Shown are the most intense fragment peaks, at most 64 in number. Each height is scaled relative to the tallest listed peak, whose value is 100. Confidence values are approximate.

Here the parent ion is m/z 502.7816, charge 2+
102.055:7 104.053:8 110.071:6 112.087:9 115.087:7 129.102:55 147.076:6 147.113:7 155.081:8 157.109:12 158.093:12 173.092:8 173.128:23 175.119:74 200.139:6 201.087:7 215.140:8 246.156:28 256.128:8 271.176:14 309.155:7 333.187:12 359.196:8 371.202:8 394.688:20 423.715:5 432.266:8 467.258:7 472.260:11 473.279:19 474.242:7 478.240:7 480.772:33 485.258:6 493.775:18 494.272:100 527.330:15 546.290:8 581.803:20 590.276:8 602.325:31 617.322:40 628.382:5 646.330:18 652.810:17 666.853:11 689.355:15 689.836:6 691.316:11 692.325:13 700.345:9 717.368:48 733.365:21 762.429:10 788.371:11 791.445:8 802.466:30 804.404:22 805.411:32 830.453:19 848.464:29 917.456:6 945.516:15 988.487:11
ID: RGYTPAAIR (0.90)
Modifications: none | Calculated monoisotopic mass: 1003.5563 Da | Share of listed intensity explained: 35% | Backbone bonds with an ion: 7 of 8 | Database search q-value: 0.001 | Order taken from the database: P5-A6
Fragment assignments:
102.055 7 none
104.053 8 none
110.071 6 none
112.087 9 imm. R-NH3
115.087 7 none
129.102 55 none
147.076 6 none
147.113 7 none
155.081 8 none
157.109 12 y1-H2O
158.093 12 y1-NH3
173.092 8 none
173.128 23 none
175.119 74 y1
200.139 6 none
201.087 7 none
215.140 8 none
246.156 28 none
256.128 8 none
271.176 14 y2-NH3
309.155 7 none
333.187 12 none
359.196 8 none
371.202 8 none
394.688 20 none
423.715 5 none
432.266 8 none
467.258 7 none
472.260 11 none
473.279 19 none
474.242 7 none
478.240 7 b4
480.772 33 none
485.258 6 none
493.775 18 none
494.272 100 parent-NH3^2+
527.330 15 y5
546.290 8 none
581.803 20 none
590.276 8 none
602.325 31 none
617.322 40 none
628.382 5 y6
646.330 18 b6
652.810 17 none
666.853 11 none
689.355 15 none
689.836 6 none
691.316 11 none
692.325 13 none
700.345 9 b7-NH3
717.368 48 b7
733.365 21 none
762.429 10 none
788.371 11 none
791.445 8 y7
802.466 30 none
804.404 22 none
805.411 32 none
830.453 19 b8
848.464 29 y8
917.456 6 none
945.516 15 none
988.487 11 none

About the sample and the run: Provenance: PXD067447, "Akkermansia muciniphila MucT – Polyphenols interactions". The analysed material came from Akkermansia muciniphila ATCC BAA-835. The sample: strain: MucT (ATCC BAA-835); material: cells; medium: basal medium; treatment: vehicle control; time: 12 h. Digestion enzyme: trypsin. Fragment spectra were generated by HCD and measured on Orbitrap Exploris 480.